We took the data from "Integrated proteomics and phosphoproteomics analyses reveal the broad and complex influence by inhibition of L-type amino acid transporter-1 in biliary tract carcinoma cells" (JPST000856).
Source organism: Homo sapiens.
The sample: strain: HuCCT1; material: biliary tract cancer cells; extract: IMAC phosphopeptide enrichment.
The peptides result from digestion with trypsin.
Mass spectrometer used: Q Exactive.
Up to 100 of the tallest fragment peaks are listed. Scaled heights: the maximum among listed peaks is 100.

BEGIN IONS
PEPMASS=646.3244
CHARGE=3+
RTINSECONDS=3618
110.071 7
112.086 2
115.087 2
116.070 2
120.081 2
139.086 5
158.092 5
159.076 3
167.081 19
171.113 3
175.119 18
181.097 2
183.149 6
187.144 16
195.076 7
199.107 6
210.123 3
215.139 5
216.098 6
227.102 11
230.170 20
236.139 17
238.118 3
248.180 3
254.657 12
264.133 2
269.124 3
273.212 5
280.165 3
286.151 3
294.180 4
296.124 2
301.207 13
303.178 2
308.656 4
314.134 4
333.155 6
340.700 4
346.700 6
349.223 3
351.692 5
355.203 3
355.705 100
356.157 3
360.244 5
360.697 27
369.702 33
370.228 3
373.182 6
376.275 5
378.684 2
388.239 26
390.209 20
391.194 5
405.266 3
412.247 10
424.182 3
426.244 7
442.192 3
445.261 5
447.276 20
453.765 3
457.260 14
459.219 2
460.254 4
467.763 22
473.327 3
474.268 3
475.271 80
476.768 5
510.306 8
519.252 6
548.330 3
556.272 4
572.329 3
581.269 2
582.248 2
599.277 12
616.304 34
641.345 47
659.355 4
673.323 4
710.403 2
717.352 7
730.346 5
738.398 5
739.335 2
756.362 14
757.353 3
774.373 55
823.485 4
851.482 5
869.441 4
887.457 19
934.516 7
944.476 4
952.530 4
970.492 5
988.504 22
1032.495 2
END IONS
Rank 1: (+229.16)-ASSPS(+79.97)PLTIGTPESQR
Confidence: 99%
Mods: a TMT 6/10/11-plex tag on the N-terminus and phosphorylation on S5; Precursor mass error: +0.4 ppm; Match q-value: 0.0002; From protein: mRNA-decapping enzyme 1A (DCP1A, Q9NPI6); Position in protein: 521-536; Residues whose order the peaks leave open: S5-L7
What each peak is: b3+ at 475.271, y7+ at 774.373, b5-H3PO4+ at 641.345, y5+ at 616.304, b2+ at 388.239, y9+ at 988.504, tag ion at 230.170, y3+ at 390.209, a3+ at 447.276, y8+ at 887.457, y1+ at 175.119, internal-LT-CO at 187.144, y7-H2O+ at 756.362, b3-H2O+ at 457.260, b1+ at 301.207, y5-NH3+ at 599.277, internal-PE at 227.102, y6+ at 717.352, y4+ at 519.252, y3-NH3+ at 373.182, internal-TP at 199.107, internal-SQ at 216.098, internal-LT at 215.139, b7-H3PO4+ at 851.482, a1+ at 273.212, y1-NH3+ at 158.092, y9-H2O+ at 970.492, b6-H3PO4+ at 738.398, a2+ at 360.244, internal-PES at 314.134, y5++ at 308.656, y8-H2O+ at 869.441, b8-H3PO4+ at 952.530, internal-IG at 171.113, b2-H2O+ at 370.228, internal-GT at 159.076, internal-PESQ at 442.192, y7-NH3+ at 757.353, y2-NH3+ at 286.151, b4+ at 572.329, y2+ at 303.178, internal-TP-H2O at 181.097, internal-PES-H2O at 296.124, b8-H2O+ at 1032.495, y7-H2O++ at 378.684, Imm-R-NH3 at 112.086